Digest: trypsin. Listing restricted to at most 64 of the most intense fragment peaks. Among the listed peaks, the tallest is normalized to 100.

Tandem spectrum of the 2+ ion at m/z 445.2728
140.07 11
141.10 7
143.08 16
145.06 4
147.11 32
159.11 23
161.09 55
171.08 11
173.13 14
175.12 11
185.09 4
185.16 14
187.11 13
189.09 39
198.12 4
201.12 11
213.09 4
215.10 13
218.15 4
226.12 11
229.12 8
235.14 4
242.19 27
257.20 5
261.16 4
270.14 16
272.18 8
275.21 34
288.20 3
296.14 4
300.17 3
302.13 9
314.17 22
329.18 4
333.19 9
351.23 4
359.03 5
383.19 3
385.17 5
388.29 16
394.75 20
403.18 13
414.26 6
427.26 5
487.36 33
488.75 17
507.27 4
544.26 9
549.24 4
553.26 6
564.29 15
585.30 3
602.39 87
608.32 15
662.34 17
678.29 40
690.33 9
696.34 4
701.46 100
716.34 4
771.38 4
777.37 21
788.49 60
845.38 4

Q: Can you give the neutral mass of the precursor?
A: Take the m/z, subtract 1.00728, multiply what remains by 2, and you get 888.531 Da.

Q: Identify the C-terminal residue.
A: K, that is, lysine.

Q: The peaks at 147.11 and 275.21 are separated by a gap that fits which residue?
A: The gap is 128.10, which matches lysine (K), residue mass 128.09.

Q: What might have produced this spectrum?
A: TSVDVLKK
Assignment confidence: very high

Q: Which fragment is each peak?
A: 147.11: y1+ | 159.11: int. SV-CO | 161.09: a2+ | 171.08: b2-H2O+ | 187.11: int. SV | 189.09: b2+ | 215.10: int. VD | 242.19: int. LK | 257.20: y2-H2O+ | 270.14: b3-H2O+ | 275.21: y2+ | 302.13: int. SVD | 314.17: int. VDV | 351.23: y6++ | 385.17: b4-H2O+ | 388.29: y3+ | 394.75: y7++ | 403.18: b4+ | 427.26: int. VDVL | 487.36: y4+ | 602.39: y5+ | 701.46: y6+ | 788.49: y7+

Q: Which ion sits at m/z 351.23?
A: The signal at m/z 351.23 is annotated y6++: the last 6 residues (VDVLKK), charge 2+.